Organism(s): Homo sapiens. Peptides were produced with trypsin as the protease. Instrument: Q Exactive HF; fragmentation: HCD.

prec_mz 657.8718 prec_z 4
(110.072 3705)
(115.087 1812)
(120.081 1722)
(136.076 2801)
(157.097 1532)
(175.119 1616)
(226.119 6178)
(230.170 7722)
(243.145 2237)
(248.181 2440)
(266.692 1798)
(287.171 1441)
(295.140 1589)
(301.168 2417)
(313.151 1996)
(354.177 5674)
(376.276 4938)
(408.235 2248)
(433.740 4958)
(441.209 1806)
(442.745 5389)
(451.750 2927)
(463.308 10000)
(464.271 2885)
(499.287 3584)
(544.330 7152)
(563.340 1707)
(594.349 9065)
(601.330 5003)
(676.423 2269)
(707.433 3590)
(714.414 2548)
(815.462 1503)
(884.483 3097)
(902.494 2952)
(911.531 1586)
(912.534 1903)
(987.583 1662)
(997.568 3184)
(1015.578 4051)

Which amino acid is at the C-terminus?
Lysine [K].

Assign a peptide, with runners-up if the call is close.
  [+229.1629]-FSHLTSLPQQLPSQQLMSK[+229.1629] - 99%

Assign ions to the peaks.
| m/z | ion |
|---|---|
| 376.276 | y_1 |
| 463.308 | y_2 |
| 594.349 | y_3 |
| 707.433 | y_4 |
| 464.271 | b_2 |
| 601.330 | b_3 |
| 301.168 | b_3^2+ |
| 714.414 | b_4 |
| 815.462 | b_5 |
| 408.235 | b_5^2+ |
| 902.494 | b_6 |
| 451.750 | b_6^2+ |
| 1015.578 | b_7 |
| 884.483 | b_6-H2O |
| 442.745 | b_6-H2O^2+ |
| 997.568 | b_7-H2O |
| 499.287 | b_7-H2O^2+ |
| 987.583 | a_7 |
| 226.119 | internal-PQ |
| 295.140 | internal-PSQ-H2O |
| 313.151 | internal-PSQ |
| 354.177 | internal-PQQ |
| 441.209 | internal-PSQQ |
| 110.072 | imm. H |
| 120.081 | imm. F |
| 230.170 | whole tag |

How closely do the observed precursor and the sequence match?
The calculated m/z comes out at 657.8700, for an error of +2.7 ppm.

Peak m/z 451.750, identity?
That's b_6^2+ at m/z 451.750, in other words the first 6 residues (FSHLTS), charge 2+.